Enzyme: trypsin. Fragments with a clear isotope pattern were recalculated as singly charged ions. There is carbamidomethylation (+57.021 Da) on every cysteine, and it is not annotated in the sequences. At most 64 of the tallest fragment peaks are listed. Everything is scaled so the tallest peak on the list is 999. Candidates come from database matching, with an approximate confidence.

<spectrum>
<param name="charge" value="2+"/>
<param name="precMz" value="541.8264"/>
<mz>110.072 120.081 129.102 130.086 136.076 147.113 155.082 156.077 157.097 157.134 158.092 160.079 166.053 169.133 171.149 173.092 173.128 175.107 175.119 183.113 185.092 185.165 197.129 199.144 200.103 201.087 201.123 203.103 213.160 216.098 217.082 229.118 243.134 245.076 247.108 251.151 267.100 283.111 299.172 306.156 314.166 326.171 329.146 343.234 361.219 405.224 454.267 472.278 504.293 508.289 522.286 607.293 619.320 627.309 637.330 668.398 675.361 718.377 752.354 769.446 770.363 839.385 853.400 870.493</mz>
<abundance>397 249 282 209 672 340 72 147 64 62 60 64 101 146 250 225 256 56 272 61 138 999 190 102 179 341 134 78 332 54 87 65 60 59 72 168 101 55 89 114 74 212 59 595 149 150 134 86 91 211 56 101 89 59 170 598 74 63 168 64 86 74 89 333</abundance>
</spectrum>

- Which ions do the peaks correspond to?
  {"147.113": "y(1) +K", "343.234": "y(3) +PV", "472.278": "y(4) +E", "668.398": "y(6) +PV", "769.446": "y(7) +T", "870.493": "y(8) +T", "213.160": "b(2) +LV", "129.102": "y(1)-H2O", "130.086": "y(1)-NH3", "454.267": "y(4)-H2O", "185.165": "a(2)", "326.171": "internal PVE"}

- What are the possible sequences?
  LVTTPVEPVK [99%]